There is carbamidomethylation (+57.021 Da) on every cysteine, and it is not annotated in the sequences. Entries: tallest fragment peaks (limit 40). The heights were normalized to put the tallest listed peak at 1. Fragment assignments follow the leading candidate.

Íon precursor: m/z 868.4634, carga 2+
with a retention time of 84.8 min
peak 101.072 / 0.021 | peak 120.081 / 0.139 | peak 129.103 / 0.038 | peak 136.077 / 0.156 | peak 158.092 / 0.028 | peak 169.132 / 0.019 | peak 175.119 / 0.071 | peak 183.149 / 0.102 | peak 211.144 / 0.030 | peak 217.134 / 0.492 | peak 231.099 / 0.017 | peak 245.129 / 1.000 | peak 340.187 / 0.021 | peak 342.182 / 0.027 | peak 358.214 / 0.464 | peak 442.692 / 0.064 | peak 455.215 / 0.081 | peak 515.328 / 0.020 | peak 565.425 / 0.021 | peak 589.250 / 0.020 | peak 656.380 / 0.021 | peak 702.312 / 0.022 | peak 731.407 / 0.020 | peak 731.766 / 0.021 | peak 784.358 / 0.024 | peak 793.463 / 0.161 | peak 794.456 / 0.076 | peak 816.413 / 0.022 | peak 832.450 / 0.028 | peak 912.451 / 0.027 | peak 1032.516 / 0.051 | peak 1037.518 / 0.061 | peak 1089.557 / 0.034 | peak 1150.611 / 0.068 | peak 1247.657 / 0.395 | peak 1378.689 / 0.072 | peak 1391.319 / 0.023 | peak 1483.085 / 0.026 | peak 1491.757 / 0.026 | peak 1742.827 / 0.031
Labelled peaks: 175.12 is y1, 793.46 is y7, 1037.52 is y9, 1150.61 is y10, 1247.66 is y11, 1378.69 is y12, 245.13 is b2, 358.21 is b3, 158.09 is y1-NH3, 217.13 is a2, 183.15 is int PI-CO, 211.14 is int PI, 340.19 is int PIE, 342.18 is int LMP, 455.22 is int PIED, 120.08 is immonium F
Putative peptide: PFLMPIEDIFTISGR (confidence 99%)
Modifications: none | Explained intensity: 80% | Bond coverage: 7 of 14 | Measured neutral mass: 1734.912 Da | Stretches of unproven order: P1-F2, E7-D8, I9-G14

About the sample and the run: Sample details: material: cell pellet. Protein cleavage by trypsin. Acquisition instrument: Q Exactive.